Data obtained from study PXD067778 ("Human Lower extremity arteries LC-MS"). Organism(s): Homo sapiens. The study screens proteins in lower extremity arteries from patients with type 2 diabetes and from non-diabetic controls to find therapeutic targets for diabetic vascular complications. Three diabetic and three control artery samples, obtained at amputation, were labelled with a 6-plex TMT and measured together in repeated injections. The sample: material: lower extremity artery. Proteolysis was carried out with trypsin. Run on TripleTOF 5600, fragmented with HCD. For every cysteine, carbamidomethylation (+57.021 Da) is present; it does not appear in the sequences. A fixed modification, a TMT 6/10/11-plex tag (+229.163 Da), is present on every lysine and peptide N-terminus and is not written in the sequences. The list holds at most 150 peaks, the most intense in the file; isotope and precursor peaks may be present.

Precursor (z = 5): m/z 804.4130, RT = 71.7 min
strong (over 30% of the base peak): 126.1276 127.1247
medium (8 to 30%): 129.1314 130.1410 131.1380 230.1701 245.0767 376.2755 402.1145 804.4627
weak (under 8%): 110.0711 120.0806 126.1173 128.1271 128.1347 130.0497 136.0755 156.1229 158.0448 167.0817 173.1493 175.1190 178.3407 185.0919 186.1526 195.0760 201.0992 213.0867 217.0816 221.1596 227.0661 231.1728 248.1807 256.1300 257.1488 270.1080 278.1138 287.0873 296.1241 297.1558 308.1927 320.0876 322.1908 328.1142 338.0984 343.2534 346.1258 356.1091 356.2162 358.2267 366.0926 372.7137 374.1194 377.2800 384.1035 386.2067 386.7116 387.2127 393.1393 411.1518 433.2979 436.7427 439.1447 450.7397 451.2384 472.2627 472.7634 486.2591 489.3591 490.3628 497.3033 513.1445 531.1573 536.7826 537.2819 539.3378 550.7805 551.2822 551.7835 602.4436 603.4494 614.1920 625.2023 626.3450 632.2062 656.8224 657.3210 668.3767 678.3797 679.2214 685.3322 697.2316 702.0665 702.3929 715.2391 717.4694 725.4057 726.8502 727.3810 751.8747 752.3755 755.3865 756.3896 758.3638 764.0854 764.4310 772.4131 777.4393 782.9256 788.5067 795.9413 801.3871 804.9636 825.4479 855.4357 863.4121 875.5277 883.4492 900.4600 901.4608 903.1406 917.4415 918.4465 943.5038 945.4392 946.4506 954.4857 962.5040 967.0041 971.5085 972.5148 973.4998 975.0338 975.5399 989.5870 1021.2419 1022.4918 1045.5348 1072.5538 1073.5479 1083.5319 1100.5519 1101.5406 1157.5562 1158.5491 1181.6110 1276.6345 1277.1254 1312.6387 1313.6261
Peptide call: unknown
Observed mass: 4017.029 Da